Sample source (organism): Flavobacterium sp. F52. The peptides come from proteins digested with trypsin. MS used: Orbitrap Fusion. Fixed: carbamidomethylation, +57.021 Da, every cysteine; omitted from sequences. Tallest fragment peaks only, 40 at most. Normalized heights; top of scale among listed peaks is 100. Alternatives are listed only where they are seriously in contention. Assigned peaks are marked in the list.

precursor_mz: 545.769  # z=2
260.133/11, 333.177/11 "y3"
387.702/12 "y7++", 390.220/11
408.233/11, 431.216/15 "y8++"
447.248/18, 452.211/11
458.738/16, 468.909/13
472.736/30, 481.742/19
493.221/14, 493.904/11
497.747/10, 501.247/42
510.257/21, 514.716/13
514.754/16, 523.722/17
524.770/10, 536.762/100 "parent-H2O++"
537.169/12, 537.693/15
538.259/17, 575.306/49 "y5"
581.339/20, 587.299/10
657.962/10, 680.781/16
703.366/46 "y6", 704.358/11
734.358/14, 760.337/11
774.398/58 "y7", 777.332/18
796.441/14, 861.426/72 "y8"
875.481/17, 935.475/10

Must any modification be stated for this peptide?
Nope.

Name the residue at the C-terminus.
Residue: lysine (K).

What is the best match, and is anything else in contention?
#1 TGASAQELADK, secure

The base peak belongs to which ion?
Identity of m/z 536.762: parent-H2O++ - the whole peptide after loss of water.

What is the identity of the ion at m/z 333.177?
Peak at m/z 333.177, assigned y3: the last 3 residues (ADK), charge 1+.

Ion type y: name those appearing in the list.
y3, y5, y6, y7 and y8.

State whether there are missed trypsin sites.
Missed cleavages: none.